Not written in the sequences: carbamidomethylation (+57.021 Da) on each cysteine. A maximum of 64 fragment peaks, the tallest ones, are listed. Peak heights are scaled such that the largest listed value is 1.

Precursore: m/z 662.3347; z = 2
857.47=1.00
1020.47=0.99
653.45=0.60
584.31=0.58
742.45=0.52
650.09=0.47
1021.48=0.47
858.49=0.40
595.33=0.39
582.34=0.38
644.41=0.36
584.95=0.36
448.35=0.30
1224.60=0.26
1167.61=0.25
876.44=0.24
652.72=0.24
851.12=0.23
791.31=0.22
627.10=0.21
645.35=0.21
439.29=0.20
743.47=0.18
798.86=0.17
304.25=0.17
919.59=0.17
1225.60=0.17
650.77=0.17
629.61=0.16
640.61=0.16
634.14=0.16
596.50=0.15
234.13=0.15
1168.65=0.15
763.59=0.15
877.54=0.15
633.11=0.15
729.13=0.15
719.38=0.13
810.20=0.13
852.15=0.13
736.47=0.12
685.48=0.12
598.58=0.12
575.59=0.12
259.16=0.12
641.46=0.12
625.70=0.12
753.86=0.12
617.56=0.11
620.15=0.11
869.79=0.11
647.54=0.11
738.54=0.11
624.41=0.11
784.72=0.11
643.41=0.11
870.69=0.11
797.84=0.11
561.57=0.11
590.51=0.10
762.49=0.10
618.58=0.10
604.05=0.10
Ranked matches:
  VGFYDFFTLSK [99%]
PTMs: none | Chemical formula: C66H90N12O17 | Calculated monoisotopic mass: 1322.6547 Da | Precursor error: +0.1 ppm | Matched intensity: 53% | Backbone bonds with an ion: 8 of 10 | Measured neutral mass: 1322.655 Da
Peak identities: 234.13 is y2; 304.25 is b3; 439.29 is a4; 448.35 is y4; 582.34 is b5; 584.31 is y9 2+; 595.33 is y5; 596.50 is y5 iso1; 653.45 is parent-H2O 2+; 742.45 is y6; 743.47 is y6 iso1; 857.47 is y7; 858.49 is y7 iso1; 876.44 is b7; 877.54 is b7 iso1; 1020.47 is y8; 1021.48 is y8 iso1; 1167.61 is y9; 1168.65 is y9 iso1; 1224.60 is y10; 1225.60 is y10 iso1

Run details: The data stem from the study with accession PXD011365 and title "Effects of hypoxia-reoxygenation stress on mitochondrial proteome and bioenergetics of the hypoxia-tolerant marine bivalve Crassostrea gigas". Species: Magallana gigas. Recorded for this sample: material: gill mitochondria; extract: phosphoprotein-enriched mitochondrial proteins. Enzymatic digestion was performed using trypsin. Fragment masses are of low resolution, good to about 0.5 m/z.